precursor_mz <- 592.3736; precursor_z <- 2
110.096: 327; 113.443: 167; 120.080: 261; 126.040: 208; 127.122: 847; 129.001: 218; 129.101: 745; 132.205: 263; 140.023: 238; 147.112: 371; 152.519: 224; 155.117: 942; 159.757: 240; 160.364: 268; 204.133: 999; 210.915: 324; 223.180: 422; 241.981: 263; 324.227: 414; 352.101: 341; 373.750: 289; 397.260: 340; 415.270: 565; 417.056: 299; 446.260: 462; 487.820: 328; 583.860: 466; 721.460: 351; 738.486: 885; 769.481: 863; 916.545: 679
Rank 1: [Delta:H(2)C(2)]-KLFPIILEGK (0.90)
PTMs: an acetaldehyde adduct on the N-terminus; Monoisotopic mass: 1182.7376 Da; Precursor mass error: -4.2 ppm; Share of listed intensity explained: 68%; Species: Flavobacterium johnsoniae; Neutral mass: 1182.733 Da
Peaks accounted for:
147.112 y1
204.133 y2
446.260 y4
769.481 y7
916.545 y8
155.117 b1
415.270 b3
738.486 b6
129.101 y1-H2O
397.260 b3-H2O
721.460 b6-NH3
127.122 a1
583.860 precursor-NH3(2+)
324.227 internal-PII
120.080 imm(F)

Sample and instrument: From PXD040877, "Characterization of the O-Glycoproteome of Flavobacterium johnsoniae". The sample is from Flavobacterium johnsoniae UW101. Conditions of this sample: strain: UW101; material: soluble fraction; extract: SDS-PAGE gel bands, trypsin digest. Protease used: trypsin. Acquired on Orbitrap Fusion Lumos.